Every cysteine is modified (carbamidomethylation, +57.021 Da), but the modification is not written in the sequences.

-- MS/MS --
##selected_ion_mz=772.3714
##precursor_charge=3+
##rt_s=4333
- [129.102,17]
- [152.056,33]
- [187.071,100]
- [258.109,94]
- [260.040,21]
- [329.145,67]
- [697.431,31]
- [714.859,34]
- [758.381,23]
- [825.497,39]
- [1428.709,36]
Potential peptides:
1. DAAALETQSPEDFDQPSPLRK, 90%
Molecular formula: C99H155N27O37; Calculated mass: 2314.1077 Da; Precursor mass error: -6.6 ppm; Cleavages seen: 7 of 20; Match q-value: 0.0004; Measured neutral mass: 2314.092 Da
Fragment matches:
mz,ion
129.102,y1-H2O
187.071,b2
258.109,b3
329.145,b4
697.431,y6
714.859,y12²⁺
758.381,y13²⁺
825.497,y7
1428.709,y12

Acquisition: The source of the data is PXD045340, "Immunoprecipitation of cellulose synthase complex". The analysed material came from Arabidopsis thaliana. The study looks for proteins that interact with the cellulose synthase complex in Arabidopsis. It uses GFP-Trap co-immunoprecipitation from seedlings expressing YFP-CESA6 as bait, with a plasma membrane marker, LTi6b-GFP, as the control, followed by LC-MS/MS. Recorded for this sample: material: seedlings; genotype: expressing LTi6b-GFP; treatment: control bait LTi6b-GFP; time: 10 days old; extract: GFP-Trap immunoprecipitation, on-bead trypsin digest. The peptides come from proteins digested with trypsin. Instrument = Q Exactive; fragmentation = HCD.